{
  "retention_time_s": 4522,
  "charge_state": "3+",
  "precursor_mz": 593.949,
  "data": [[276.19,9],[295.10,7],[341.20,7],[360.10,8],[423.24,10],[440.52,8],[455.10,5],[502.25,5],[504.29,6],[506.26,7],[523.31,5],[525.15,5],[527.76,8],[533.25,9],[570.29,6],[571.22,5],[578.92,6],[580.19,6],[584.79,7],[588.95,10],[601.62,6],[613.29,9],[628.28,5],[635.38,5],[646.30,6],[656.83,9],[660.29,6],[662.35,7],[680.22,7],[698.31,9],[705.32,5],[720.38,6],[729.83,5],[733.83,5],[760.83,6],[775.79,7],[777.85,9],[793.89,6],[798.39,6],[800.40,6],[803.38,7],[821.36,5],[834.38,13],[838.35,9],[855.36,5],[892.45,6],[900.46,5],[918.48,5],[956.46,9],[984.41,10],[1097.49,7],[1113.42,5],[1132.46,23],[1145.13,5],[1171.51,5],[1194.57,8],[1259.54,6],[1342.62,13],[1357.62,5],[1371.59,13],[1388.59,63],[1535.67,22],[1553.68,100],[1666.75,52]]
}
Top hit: LLDEDHTGTVEFKEF
Certainty: 95%
Bond coverage: 7 of 14 | Measured neutral mass: 1778.825 Da | Residues whose order the peaks leave open: D3-D5, H6-T7, G8-T9, V10-E11, K13-F15
Annotation: 570.29: y4, 798.39: y6, 956.46: y8, 1194.57: y10, 1553.68: y13, 1666.75: y14, 1357.62: b12, 646.30: y11-H2O²⁺, 1535.67: y13-H2O, 705.32: b6-H2O, 360.10: internal DED

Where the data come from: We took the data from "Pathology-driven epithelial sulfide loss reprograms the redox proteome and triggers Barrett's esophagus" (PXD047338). This one is from Homo sapiens. Sample details: material: esophageal biopsy. The sample was digested using trypsin. These spectra were measured on timsTOF Pro 2.